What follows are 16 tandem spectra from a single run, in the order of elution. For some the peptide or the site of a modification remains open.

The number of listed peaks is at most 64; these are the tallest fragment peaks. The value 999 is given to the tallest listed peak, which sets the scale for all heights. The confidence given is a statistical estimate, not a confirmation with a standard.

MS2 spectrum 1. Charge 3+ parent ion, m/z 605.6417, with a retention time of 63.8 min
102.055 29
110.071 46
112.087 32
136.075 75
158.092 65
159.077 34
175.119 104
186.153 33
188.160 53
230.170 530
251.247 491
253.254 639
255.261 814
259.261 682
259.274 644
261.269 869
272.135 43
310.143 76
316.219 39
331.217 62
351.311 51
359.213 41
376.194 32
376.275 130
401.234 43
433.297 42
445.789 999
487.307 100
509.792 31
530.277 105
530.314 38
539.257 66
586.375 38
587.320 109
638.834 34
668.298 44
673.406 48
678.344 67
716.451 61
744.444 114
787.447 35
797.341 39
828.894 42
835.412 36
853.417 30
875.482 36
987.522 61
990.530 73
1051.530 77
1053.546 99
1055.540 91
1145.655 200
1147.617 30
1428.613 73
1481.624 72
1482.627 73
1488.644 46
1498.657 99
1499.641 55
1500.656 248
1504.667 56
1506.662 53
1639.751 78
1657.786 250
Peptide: [+229.1629]-NGEMK[+229.1629]EEYSGGR
Confidence in the match: 90%
Chemical formula: C70[13C]8H125N19[15N]2O26S
Mass error: -0.1 ppm
Explained intensity: 14%
Precursor neutral mass: 1813.903 Da
Assignments: imm(E) 102.055; imm(R-NH3) 112.087; imm(Y) 136.075; y1-NH3 158.092; y1 175.119; cleaved tag 230.170; y3-NH3 272.135; a1 316.219; y4 376.194; b2 401.234; b5(2+) 509.792; b3 530.277; y5 539.257; b7(2+) 638.834; y6 668.298; y7 797.341; b6 1147.617

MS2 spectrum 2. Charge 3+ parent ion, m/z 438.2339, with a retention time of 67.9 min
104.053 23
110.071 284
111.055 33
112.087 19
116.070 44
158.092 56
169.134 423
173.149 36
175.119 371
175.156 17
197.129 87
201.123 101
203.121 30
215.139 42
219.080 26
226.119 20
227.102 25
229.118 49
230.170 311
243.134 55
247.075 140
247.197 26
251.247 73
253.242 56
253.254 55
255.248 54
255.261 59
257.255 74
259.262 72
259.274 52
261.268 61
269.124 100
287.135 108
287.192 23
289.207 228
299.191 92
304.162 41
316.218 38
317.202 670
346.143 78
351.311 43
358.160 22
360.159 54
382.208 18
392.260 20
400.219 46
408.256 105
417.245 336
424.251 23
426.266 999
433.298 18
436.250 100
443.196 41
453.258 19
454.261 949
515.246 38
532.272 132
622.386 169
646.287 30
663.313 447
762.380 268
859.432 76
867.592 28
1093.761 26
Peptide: [+229.1629]-SHPVMDLER
Confidence in the match: 99%
Chemical formula: C53[13C]4H94N15[15N]O17S
Mass error: -0.7 ppm
Explained intensity: 82%
Protein match: Uncharacterized protein (MGAL_10B019598, A0A8B6FN32)
Precursor neutral mass: 1311.680 Da
Assignments: imm(M) 104.053; imm(H) 110.071; imm(R-NH3) 112.087; y1-NH3 158.092; internal-PV-CO 169.134; y1 175.119; internal-PV 197.129; internal-DL-CO 201.123; internal-LE-CO 215.139; internal-MD-CO 219.080; internal-DL 229.118; cleaved tag 230.170; internal-LE 243.134; internal-MD 247.075; y2-NH3 287.135; a1 289.207; y2 304.162; b1 317.202; internal-VMD 346.143; internal-DLE 358.160; internal-MDL 360.159; b5-H2O(2+) 382.208; y3-NH3 400.219; y3 417.245; a2 426.266; b2-H2O 436.250; internal-PVMD 443.196; b2 454.261; y4-NH3 515.246; y4 532.272; y5-NH3 646.287; y5 663.313; y6 762.380; y7 859.432

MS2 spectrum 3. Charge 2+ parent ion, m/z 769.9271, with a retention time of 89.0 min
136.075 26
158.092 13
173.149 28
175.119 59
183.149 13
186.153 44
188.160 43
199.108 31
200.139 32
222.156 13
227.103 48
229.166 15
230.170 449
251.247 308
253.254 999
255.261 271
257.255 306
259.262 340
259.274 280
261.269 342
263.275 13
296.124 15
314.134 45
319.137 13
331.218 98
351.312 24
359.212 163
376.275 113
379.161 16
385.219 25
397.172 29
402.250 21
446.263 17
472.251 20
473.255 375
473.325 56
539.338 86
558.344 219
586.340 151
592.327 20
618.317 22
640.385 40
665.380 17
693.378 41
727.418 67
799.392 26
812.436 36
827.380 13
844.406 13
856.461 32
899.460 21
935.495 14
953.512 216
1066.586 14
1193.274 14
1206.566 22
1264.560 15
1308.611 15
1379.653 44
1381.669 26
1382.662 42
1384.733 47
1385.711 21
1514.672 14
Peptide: [+229.1629]-ENLPESTYK[+229.1629]
Confidence in the match: 99%
Chemical formula: C63[13C]8H113N13[15N]2O22
Mass error: +0.2 ppm
Explained intensity: 36%
Protein match: 26S proteasome non-ATPase regulatory subunit 8 (MGAL_10B056251, A0A8B6CYZ6)
Precursor neutral mass: 1537.840 Da
Assignments: imm(Y) 136.075; cleaved tag 230.170; internal-PES-H2O 296.124; internal-PES 314.134; a1 331.218; b1 359.212; y1 376.275; b2 473.255; y2 539.338; a3 558.344; b3 586.340; y3 640.385; b4-H2O 665.380; y4 727.418; b5 812.436; y5 856.461; b6 899.460; y6-H2O 935.495; y6 953.512

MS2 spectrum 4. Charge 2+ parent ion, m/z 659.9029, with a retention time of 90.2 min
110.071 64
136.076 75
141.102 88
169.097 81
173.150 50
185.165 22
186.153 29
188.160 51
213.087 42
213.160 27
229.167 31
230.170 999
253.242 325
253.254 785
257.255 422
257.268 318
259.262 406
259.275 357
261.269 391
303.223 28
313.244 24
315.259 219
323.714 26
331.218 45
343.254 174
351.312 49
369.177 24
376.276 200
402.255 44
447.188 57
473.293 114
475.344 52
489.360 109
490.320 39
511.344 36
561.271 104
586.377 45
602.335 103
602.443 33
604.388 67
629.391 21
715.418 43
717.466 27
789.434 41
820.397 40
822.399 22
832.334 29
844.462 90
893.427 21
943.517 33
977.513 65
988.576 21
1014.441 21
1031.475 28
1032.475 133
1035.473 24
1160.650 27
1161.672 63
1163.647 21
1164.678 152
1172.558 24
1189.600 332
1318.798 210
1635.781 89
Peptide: [+229.1629]-TAAEIEVK[+229.1629]
Confidence in the match: 90%
Chemical formula: C53[13C]8H105N11[15N]2O18
Mass error: +0.2 ppm
Explained intensity: 27%
Precursor neutral mass: 1317.791 Da
Assignments: cleaved tag 230.170; a1 303.223; b1 331.218; y1 376.276; b2 402.255; b3 473.293; y2 475.344; y3-H2O 586.377; b4 602.335; y3 604.388; b5 715.418; y4 717.466; b6 844.462; p 1318.798

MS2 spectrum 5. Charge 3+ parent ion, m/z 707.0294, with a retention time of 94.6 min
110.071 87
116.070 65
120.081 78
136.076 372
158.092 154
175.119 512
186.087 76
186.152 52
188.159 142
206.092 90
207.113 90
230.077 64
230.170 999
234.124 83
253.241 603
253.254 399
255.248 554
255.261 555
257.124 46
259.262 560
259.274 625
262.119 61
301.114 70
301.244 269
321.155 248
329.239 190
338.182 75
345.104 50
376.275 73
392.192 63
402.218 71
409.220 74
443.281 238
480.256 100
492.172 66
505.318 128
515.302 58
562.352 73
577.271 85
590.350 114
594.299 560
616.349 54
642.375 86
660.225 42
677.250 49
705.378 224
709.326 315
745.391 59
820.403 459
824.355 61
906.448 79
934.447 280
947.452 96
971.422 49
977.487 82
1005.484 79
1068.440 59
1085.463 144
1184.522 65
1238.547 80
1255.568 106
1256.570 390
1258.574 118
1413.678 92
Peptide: [+229.1629]-GDLTESDC[+57.0215]LSAVHEK[+229.1629]
Confidence in the match: 90%
Chemical formula: C83[13C]8H149N21[15N]2O32S
Mass error: -0.2 ppm
Explained intensity: 14%
Protein match: G8 domain-containing protein (MGAL_10B035197, A0A8B6DQH2)
Precursor neutral mass: 2118.066 Da
Assignments: imm(H) 110.071; cleaved tag 230.170; y1 376.275; b2 402.218; y2 505.318; b3 515.302; b4 616.349; y3 642.375; b5 745.391; b7 947.452

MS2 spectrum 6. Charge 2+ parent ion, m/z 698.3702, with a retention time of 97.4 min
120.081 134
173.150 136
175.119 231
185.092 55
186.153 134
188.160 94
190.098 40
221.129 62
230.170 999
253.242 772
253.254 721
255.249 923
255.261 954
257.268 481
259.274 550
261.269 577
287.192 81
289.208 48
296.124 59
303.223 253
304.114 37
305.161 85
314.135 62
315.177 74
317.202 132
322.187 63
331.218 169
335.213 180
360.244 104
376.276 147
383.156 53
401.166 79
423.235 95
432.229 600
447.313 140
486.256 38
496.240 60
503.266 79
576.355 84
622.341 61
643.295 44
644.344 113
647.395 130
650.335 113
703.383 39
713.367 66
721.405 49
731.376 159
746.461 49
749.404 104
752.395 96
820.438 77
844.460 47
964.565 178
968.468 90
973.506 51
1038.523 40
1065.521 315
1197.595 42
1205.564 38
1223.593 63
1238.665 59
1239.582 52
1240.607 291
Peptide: [+229.1629]-TPSESLETFR
Confidence in the match: 99%
Chemical formula: C58[13C]4H99N14[15N]O21
Mass error: +1.0 ppm
Explained intensity: 25%
Protein match: Prostaglandin E synthase 2 (MGAL_10B045791, A0A8B6EK38)
Precursor neutral mass: 1394.726 Da
Assignments: imm(F) 120.081; y1 175.119; cleaved tag 230.170; a1 303.223; y2-NH3 305.161; y2 322.187; b1 331.218; y3 423.235; b4 644.344; a5 703.383; b5-H2O 713.367; b5 731.376; y6 752.395; b6 844.460; y8 968.468; b7 973.506; y9 1065.521

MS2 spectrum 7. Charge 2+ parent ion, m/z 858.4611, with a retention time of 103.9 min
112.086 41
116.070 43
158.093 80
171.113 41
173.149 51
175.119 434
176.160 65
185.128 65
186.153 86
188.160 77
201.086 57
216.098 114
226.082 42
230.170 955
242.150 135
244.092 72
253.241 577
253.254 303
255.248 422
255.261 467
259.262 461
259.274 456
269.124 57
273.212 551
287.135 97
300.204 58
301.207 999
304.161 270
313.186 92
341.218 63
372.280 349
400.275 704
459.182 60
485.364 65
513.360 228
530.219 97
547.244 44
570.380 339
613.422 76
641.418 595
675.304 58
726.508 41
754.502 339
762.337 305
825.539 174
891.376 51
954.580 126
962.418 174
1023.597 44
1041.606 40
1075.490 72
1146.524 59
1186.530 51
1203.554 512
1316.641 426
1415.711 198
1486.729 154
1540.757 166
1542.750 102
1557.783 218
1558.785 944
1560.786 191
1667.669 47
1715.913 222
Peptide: [+229.1629]-AVIGALAESQNEER
Confidence in the match: 99%
Chemical formula: C69[13C]4H123N20[15N]O26
Mass error: +1.4 ppm
Explained intensity: 66%
Protein match: Large ribosomal subunit protein mL44 (MGAL_10B017373, A0A8B6EE83)
Precursor neutral mass: 1714.908 Da
Assignments: imm(R-NH3) 112.086; y1-NH3 158.093; internal-IG 171.113; y1 175.119; internal-AL 185.128; internal-AE 201.086; internal-SQ 216.098; internal-NE-H2O 226.082; cleaved tag 230.170; internal-IGA 242.150; internal-NE 244.092; a1 273.212; y2-NH3 287.135; b1 301.207; y2 304.161; internal-GALA 313.186; internal-VIGA 341.218; a2 372.280; b2 400.275; internal-ESQN 459.182; a3 485.364; b3 513.360; y4-NH3 530.219; y4 547.244; b4 570.380; a5 613.422; b5 641.418; y5 675.304; a6 726.508; b6 754.502; y6 762.337; b7 825.539; y7 891.376; b8 954.580; y8 962.418; b9-H2O 1023.597; b9 1041.606; y9 1075.490; y11-NH3 1186.530; y11 1203.554; y12 1316.641; y13 1415.711; p 1715.913

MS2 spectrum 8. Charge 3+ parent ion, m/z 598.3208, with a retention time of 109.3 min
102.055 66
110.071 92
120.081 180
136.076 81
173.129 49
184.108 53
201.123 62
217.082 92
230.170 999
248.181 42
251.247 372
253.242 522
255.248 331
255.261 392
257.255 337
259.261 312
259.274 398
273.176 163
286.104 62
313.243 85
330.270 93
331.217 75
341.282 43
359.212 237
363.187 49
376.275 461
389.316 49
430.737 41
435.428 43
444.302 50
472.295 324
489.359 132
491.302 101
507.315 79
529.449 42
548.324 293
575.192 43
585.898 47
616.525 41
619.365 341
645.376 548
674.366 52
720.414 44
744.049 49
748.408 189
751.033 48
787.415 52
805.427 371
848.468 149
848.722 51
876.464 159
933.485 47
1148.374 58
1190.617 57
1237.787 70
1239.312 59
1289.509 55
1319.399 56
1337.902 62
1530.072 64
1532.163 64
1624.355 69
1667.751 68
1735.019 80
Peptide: [+229.1629]-ELFEGAGTNPGDK[+229.1629]
Confidence in the match: 99%
Chemical formula: C73[13C]8H127N17[15N]2O26
Mass error: -0.2 ppm
Explained intensity: 48%
Protein match: V-type proton ATPase subunit (MGAL_10B042945, A0A8B6G7D2)
Precursor neutral mass: 1791.941 Da
Assignments: imm(E) 102.055; imm(F) 120.081; cleaved tag 230.170; a1 331.217; b1 359.212; y1 376.275; y6(2+) 430.737; a2 444.302; b2 472.295; y2 491.302; y3 548.324; b3 619.365; y4 645.376; a4 720.414; b4 748.408; b5-H2O 787.415; b5 805.427; a6 848.468; b6 876.464; b7 933.485

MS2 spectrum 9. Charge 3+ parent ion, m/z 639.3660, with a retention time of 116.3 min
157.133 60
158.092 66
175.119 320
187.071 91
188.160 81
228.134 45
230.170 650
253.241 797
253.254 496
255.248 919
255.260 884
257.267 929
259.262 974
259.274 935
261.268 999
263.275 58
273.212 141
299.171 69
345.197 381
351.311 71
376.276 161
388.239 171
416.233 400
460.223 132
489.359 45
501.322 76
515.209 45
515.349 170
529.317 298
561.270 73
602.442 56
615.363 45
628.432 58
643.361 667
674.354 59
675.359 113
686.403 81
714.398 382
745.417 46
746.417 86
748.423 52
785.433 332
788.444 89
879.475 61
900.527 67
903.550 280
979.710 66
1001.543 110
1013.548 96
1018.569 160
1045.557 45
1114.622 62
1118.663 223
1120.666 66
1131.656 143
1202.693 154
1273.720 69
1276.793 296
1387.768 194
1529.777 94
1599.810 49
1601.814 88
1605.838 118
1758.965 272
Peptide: [+229.1629]-DALNAAIDEEIK[+229.1629]R
Confidence in the match: 99%
Chemical formula: C77[13C]8H144N20[15N]2O27
Mass error: -1.0 ppm
Explained intensity: 35%
Protein match: Pyruvate dehydrogenase E1 component subunit beta (MGAL_10B004524, A0A8B6FHZ6)
Precursor neutral mass: 1915.076 Da
Assignments: y1-NH3 158.092; y1 175.119; cleaved tag 230.170; internal-ALN 299.171; b1 345.197; a2 388.239; b2 416.233; a3 501.322; y2-NH3 515.349; b3 529.317; a4 615.363; y3-NH3 628.432; b4 643.361; a5 686.403; b5 714.398; b6 785.433; y5 903.550; y6-NH3 1001.543; b8 1013.548; y6 1018.569; y7-NH3 1114.622; y7 1131.656; y8 1202.693; y9 1273.720; y10 1387.768

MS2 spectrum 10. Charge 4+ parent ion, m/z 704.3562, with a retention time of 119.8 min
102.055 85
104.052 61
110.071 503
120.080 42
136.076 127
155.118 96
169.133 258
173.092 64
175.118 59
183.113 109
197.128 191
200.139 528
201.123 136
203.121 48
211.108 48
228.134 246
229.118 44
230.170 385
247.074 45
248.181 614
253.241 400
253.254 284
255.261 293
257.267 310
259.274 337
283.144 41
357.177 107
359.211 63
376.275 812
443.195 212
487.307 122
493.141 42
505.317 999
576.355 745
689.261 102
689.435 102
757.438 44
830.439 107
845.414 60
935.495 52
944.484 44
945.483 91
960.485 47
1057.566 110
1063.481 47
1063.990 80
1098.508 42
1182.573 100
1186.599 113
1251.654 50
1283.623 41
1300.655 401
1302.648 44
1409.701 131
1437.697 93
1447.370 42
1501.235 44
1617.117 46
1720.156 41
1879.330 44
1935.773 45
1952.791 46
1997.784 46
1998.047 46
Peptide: [+229.1629]-NLEVASVDENHPVMDMDLAEK[+229.1629]
Confidence in the match: 90%
Chemical formula: C114[13C]8H198N28[15N]2O41S2
Mass error: -0.9 ppm
Explained intensity: 47%
Protein match: Uncharacterized protein (MGAL_10B050894, A0A8B6H2S7)
Precursor neutral mass: 2813.396 Da
Assignments: imm(E) 102.055; imm(M) 104.052; imm(H) 110.071; cleaved tag 230.170; y1 376.275; internal-PVMD 443.195; y2-H2O 487.307; internal-MDMD 493.141; y2 505.317; y3 576.355; internal-PVMDMD 689.261; y4 689.435; y6 935.495; b8 1057.566; b17(2+) 1063.481; b17(2+) M+1 1063.990; b9 1186.599; b10-NH3 1283.623; b10 1300.655; b11 1437.697

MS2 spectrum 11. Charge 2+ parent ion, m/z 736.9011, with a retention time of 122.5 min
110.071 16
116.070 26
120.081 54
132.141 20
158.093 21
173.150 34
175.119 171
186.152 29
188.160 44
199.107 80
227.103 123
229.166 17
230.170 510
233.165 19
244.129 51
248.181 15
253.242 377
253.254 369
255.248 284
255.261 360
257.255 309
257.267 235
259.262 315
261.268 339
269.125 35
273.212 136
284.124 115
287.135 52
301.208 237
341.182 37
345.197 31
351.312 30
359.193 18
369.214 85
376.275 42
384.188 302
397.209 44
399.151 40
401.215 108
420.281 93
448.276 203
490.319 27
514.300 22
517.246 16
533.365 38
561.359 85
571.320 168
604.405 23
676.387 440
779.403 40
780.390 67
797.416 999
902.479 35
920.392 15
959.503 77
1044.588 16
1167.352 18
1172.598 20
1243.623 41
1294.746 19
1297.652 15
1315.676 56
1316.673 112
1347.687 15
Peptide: [+229.1629]-AFIDPEGLPER
Confidence in the match: 99%
Chemical formula: C64[13C]4H106N15[15N]O20
Mass error: +0.2 ppm
Explained intensity: 55%
Protein match: Glutamate carboxypeptidase 2 (MGAL_10B071643, A0A8B6F005)
Precursor neutral mass: 1471.788 Da
Assignments: imm(F) 120.081; y1-NH3 158.093; y1 175.119; internal-PE-CO 199.107; internal-PE 227.103; cleaved tag 230.170; a1 273.212; internal-PEG 284.124; y2-NH3 287.135; b1 301.208; y3-NH3 384.188; internal-PEGL 397.209; internal-DPEG 399.151; y3 401.215; a2 420.281; b2 448.276; y4 514.300; a3 533.365; b3 561.359; y5 571.320; b4 676.387; y7-H2O 779.403; y7-NH3 780.390; y7 797.416; b6 902.479; b7 959.503; y10 1172.598

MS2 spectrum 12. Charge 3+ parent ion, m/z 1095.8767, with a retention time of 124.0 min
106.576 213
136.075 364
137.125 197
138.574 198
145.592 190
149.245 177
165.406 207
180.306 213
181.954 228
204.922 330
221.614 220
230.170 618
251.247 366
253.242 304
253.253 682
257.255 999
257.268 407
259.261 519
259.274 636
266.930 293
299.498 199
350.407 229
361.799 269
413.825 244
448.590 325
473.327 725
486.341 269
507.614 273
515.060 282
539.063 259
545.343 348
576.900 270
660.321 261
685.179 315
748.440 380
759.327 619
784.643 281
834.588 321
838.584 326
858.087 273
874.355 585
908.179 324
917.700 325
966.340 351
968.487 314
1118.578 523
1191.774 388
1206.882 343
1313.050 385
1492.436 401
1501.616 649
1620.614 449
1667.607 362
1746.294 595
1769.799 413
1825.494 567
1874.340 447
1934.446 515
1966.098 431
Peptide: [+229.1629]-DSPDDDNTPSNNVQNIIVGPTDSSTPK[+229.1629]
Confidence in the match: 60%
Alternatives: none of these 40%
Precursor neutral mass: 3284.608 Da
Assignments: cleaved tag 230.170; y2 473.327; y5 748.440; b5 759.327; b6 874.355; y9 1118.578; b12 1501.616

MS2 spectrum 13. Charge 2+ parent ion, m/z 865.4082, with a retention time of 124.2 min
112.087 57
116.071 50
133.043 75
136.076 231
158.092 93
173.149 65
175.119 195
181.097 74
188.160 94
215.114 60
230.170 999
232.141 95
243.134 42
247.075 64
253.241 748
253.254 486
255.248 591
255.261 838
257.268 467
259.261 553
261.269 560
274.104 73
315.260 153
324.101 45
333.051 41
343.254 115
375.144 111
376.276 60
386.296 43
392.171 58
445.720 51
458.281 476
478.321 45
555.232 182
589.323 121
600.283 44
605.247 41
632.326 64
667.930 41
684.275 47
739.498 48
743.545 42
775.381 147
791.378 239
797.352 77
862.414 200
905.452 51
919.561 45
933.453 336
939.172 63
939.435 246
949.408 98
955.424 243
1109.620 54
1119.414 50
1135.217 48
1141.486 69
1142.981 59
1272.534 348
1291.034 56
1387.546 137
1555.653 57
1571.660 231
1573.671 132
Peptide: [+229.1629]-LDMADASIEYC[+57.0215]GR
Confidence in the match: 98%
Chemical formula: C69[13C]4H117N18[15N]O25S2
Mass error: +0.3 ppm
Explained intensity: 40%
Protein match: 2-oxoglutarate dehydrogenase, mitochondrial (MGAL_10B090584, A0A8B6D0A9)
Precursor neutral mass: 1728.802 Da
Assignments: imm(R-NH3) 112.087; imm(C(cam)) 133.043; imm(Y) 136.076; y1-NH3 158.092; y1 175.119; y2-NH3 215.114; cleaved tag 230.170; y2 232.141; internal-DAS 274.104; a1 315.260; b1 343.254; y3-NH3 375.144; y3 392.171; b2 458.281; y4 555.232; b3 589.323; y5 684.275; b5 775.381; y6 797.352; a7 905.452; b7 933.453; y8 955.424; y10 1141.486; y11 1272.534; y12 1387.546

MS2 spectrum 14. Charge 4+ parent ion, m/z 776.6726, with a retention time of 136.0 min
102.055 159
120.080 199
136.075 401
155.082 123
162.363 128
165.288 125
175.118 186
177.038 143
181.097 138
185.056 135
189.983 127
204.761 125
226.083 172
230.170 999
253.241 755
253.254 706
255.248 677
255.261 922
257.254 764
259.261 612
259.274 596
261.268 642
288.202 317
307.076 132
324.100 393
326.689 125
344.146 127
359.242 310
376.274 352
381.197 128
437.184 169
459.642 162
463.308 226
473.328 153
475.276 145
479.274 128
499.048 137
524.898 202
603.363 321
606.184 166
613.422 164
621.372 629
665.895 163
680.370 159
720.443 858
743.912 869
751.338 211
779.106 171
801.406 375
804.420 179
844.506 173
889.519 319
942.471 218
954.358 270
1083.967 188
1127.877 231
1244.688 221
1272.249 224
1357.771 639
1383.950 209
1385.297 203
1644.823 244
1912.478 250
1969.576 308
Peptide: [+229.1629]-K[+229.1629]NELEDGIEVLDDQNNVVGTSK[+229.1629]
Confidence in the match: 90%
Chemical formula: C124[13C]12H226N31[15N]3O47
Mass error: -1.3 ppm
Explained intensity: 27%
Precursor neutral mass: 3102.661 Da
Assignments: imm(E) 102.055; cleaved tag 230.170; internal-LDD 344.146; y1 376.274; y2 463.308; y4-H2O 603.363; y4 621.372; y5 720.443; b9(2+) 743.912; b7 1244.688; b8 1357.771

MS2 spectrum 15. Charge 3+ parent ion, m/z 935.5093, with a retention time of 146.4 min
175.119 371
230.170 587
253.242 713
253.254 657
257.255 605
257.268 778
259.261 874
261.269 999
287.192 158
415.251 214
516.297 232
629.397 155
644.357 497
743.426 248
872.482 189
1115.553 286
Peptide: [+229.1629]-GQTQVQEDLAFK[+229.1629]ENELEVLR
Confidence in the match: 90%
Chemical formula: C117[13C]8H204N30[15N]2O40
Mass error: -2.2 ppm
Explained intensity: 39%
Precursor neutral mass: 2803.506 Da
Assignments: y1 175.119; cleaved tag 230.170; b1 287.192; b2 415.251; b3 516.297; y5 629.397; b4 644.357; b5 743.426; y7 872.482; b8 1115.553

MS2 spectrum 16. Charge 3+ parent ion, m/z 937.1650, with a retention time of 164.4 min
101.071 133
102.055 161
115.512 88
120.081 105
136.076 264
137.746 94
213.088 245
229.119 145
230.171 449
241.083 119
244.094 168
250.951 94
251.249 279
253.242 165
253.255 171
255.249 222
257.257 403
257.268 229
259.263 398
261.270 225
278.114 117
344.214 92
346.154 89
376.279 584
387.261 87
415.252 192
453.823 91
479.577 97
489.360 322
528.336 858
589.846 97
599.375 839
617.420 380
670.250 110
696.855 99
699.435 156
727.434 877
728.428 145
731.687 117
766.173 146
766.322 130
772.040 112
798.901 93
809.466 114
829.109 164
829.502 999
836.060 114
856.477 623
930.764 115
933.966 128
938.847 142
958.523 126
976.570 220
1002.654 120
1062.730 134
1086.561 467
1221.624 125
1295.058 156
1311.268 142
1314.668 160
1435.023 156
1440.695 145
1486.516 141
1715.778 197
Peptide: [+229.1629]-NALAQETEVELYNEFPDQIK[+229.1629]
Confidence in the match: 90%
Chemical formula: C120[13C]8H199N27[15N]2O41
Mass error: +5.1 ppm
Explained intensity: 59%
Protein match: Ras-related protein Rab-7A (MGAL_10B050354, A0A8B6GX49)
Precursor neutral mass: 2808.473 Da
Assignments: imm(Q) 101.071; imm(E) 102.055; imm(F) 120.081; imm(Y) 136.076; internal-PD 213.088; internal-EV 229.119; cleaved tag 230.171; internal-NE 244.094; internal-YN 278.114; b1 344.214; y1 376.279; a2 387.261; b2 415.252; y2 489.360; b3 528.336; b4 599.375; y3 617.420; a5 699.435; b5 727.434; y5 829.502; b6 856.477; y6 976.570; b8 1086.561; b10 1314.668

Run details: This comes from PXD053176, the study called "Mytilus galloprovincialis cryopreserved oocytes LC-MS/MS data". Species sampled: Mytilus galloprovincialis. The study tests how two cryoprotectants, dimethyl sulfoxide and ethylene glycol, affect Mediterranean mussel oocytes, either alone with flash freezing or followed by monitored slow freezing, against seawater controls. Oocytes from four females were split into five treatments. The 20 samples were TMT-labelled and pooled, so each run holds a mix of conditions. The sample: material: oocytes; multiplexed conditions: seawater control, DMSO 1.5 M, ethylene glycol 1.5 M, each cryoprotectant with flash freezing or monitored slow freezing; fraction: 3. Digest: trypsin. The experiment used LTQ Orbitrap Elite as its mass spectrometer.